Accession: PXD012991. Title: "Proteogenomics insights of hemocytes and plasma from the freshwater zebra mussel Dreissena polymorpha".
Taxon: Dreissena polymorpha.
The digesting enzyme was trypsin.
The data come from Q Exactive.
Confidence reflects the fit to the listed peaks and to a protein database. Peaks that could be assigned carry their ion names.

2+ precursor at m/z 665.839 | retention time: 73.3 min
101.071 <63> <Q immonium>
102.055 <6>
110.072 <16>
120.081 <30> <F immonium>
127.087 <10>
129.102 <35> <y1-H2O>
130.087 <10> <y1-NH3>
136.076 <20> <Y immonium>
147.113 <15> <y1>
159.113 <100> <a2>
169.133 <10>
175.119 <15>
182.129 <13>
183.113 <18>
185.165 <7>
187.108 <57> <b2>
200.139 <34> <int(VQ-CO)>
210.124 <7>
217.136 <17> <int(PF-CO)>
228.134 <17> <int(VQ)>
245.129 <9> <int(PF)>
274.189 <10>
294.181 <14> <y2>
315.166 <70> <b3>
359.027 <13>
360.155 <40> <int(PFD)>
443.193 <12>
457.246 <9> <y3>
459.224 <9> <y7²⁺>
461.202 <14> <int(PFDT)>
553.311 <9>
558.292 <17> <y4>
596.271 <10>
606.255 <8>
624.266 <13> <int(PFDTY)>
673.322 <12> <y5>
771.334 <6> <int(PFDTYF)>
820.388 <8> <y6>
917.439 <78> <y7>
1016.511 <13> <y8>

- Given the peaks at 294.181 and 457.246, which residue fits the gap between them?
  The residue matching the gap of 163.065 is tyrosine (Y), residue mass 163.063.

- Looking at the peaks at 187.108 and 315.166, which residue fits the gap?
  The gap equals 128.058 and corresponds to glutamine (Q), which has a residue mass of 128.059.

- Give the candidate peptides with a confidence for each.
  * SVQVPFDTYFK (0.99)